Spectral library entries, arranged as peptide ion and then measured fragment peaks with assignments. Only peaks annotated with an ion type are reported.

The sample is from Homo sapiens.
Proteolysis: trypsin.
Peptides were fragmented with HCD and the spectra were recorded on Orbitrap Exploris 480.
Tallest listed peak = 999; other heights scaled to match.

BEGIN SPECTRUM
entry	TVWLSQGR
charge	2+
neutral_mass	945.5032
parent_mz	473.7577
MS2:
• 159.092[457] [imm(W)]
• 173.128[994] [a2]
• 175.119[109] [y1]
• 201.123[167] [b2]
• 216.098[27] [int SQ]
• 232.141[28] [y2]
• 272.176[135] [int WL-CO]
• 300.170[36] [int WL]
• 343.172[22] [y3-NH3]
• 360.199[46] [y3]
• 365.187[143] [y6-NH3^2]
• 387.202[32] [b3]
• 430.204[32] [y4-NH3]
• 447.231[420] [y4]
• 542.303[14] [y5-H2O]
• 543.288[38] [y5-NH3]
• 560.315[427] [y5]
• 728.386[24] [y6-H2O]
• 729.370[37] [y6-NH3]
• 746.395[999] [y6]
END SPECTRUM
Reliability: 99%

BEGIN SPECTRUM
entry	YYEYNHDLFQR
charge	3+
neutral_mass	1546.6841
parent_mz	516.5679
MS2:
• 120.081[232] [imm(F)]
• 136.076[999] [imm(Y)]
• 175.119[243] [y1]
• 299.140[161] [a2]
• 408.214[68] [y6^2]
• 465.232[41] [y7^2]
• 563.329[126] [y4]
• 602.283[104] [y9-H2O^2]
• 678.357[125] [y5]
• 815.415[85] [y6]
• 929.461[51] [y7]
END SPECTRUM
Reliability: 99%

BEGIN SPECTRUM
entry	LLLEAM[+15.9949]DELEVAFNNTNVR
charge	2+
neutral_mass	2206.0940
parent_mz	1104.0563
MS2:
• 175.119[185] [y1]
• 199.180[326] [a2]
• 227.175[577] [b2]
• 314.171[227] [int LEA]
• 356.217[209] [int LLE]
• 388.230[127] [y3]
• 603.321[194] [y5]
• 717.366[315] [y6]
• 864.436[286] [y7]
• 935.467[999] [y8]
• 1034.538[500] [y9]
• 1163.580[559] [y10]
• 1276.668[422] [y11]
• 1520.735[372] [y13]
• 1604.790[169] [b14]
• 1674.812[171] [y15-CH4SO]
• 1738.786[150] [y15]
END SPECTRUM
Reliability: 99%